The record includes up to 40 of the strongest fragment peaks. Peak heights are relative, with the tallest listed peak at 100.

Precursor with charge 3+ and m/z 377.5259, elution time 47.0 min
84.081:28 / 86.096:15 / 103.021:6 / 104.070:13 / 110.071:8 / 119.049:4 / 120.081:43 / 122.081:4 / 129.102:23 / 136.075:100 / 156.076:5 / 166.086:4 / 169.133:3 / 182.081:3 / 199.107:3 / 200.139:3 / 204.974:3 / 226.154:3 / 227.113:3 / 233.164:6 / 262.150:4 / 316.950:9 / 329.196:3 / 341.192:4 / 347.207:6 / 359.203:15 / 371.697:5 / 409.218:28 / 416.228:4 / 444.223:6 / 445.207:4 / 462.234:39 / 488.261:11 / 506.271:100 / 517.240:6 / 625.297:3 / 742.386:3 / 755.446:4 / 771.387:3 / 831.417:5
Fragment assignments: 166.086 (y1 +F) | 409.218 (y3 +SR) | 506.271 (y4 +P) | 200.139 (b2 +KA) | 347.207 (b3 +F) | 462.234 (b4 +D) | 625.297 (b5 +Y) | 488.261 (y4-18) | 329.196 (b3-18) | 444.223 (b4-18) | 445.207 (b4-17) | 341.192 (internal PSR) | 84.081 (immonium K-17) | 120.081 (immonium F) | 136.075 (immonium Y)
Peptide call: KAFDYPSRF [firm, 99%]
Molecular formula: C54H75N13O14
Calculated monoisotopic mass: 1129.5556 Da
Mass error: +0.2 ppm
Cleavages seen: 6 of 8
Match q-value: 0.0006
Source protein: Zinc finger protein 136 (ZNF136, P52737)
Location: 203-211
Neutral mass: 1129.556 Da

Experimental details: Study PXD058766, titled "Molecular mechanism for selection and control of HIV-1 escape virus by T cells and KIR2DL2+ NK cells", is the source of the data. Species listed for the study: Homo sapiens and Human immunodeficiency virus 1. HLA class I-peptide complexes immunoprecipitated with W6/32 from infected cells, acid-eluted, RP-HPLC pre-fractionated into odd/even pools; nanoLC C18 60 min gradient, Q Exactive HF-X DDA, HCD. Experimental condition: strain: CD4.221-C*12:02; material: B lymphoblastoid cells; treatment: HIV-1 NL4-3 infection; genotype: virus wild type; time: 3 days post infection; extract: HLA class I peptides (W6/32 immunoprecipitation); fraction: odd fraction pool. No protease digestion was performed before the peptides were measured.